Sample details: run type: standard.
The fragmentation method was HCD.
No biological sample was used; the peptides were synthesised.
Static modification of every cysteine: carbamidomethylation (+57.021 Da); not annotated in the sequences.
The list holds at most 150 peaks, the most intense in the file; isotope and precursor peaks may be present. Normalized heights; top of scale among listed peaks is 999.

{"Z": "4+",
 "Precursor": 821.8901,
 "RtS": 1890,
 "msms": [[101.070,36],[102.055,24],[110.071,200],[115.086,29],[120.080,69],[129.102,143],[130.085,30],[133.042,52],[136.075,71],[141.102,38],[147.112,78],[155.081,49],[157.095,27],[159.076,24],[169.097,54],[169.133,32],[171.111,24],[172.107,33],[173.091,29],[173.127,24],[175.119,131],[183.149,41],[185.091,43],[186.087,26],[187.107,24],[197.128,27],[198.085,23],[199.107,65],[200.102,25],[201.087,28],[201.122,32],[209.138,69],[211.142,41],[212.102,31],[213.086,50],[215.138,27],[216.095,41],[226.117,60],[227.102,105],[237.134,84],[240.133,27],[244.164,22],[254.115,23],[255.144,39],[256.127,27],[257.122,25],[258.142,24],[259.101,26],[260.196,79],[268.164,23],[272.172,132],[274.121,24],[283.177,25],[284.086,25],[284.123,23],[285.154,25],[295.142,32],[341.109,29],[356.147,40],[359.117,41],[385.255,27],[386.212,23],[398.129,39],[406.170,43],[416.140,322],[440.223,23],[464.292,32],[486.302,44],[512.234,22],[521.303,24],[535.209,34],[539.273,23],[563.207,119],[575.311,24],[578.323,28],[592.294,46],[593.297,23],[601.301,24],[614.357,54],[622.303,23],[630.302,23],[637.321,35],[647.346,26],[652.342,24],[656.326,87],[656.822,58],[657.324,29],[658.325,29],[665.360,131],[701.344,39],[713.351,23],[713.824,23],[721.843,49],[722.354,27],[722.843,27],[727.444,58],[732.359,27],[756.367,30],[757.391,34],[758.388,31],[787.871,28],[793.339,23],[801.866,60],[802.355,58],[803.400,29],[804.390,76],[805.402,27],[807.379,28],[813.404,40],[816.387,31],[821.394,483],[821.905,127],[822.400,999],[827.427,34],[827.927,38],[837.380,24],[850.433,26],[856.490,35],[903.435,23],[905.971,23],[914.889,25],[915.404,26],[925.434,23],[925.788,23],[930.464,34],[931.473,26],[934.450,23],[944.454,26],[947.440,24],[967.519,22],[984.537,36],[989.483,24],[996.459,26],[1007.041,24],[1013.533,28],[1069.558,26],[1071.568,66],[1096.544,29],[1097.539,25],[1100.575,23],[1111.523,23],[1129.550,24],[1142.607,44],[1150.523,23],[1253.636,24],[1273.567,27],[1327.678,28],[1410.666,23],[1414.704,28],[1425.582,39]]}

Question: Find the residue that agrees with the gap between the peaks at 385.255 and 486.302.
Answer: The observed gap, 101.047, agrees with the residue mass of threonine (T), 101.048.

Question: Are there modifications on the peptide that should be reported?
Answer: No, none to report.

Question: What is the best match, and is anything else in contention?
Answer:
  HVSSQRTSSVNQMCPEEGQASQELQTLPR (confidence 99%)

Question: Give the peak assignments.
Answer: 175.12 [y1]; 272.17 [y2]; 385.26 [y3]; 486.30 [y4]; 614.36 [y5]; 727.44 [y6]; 856.49 [y7]; 984.54 [y8]; 1071.57 [y9]; 1142.61 [y10]; 1327.68 [y12]; 237.13 [b2]; 1069.56 [b10]; 592.29 [b11^2]; 656.33 [b12^2]; 721.84 [b13^2]; 801.87 [b14^2]; 914.89 [b16^2]; 255.14 [y2-NH3]; 967.52 [y8-NH3]; 1253.64 [y11-NH3]; 793.34 [b14-NH3^2]; 209.14 [a2]; 257.12 [int(GQA)]; 356.15 [int(PEE)]; 386.21 [int(QRT)]; 101.07 [imm Q]; 102.06 [imm E]; 110.07 [imm H]; 133.04 [imm C(cam)]; 656.82 [b12^2 M+1]; 657.32 [b12^2 M+2]

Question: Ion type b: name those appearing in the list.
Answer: b2, b10, b11, b12, b13, b14 and b16.

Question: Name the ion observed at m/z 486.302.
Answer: Peak m/z 486.302 -> y4: the last 4 residues (TLPR), charge 1+.

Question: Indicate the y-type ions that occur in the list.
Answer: y1, y2, y3, y4, y5, y6, y7, y8, y9, y10 and y12.

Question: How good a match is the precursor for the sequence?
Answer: The mass error is +0.1 ppm, as the calculated m/z is 821.8900.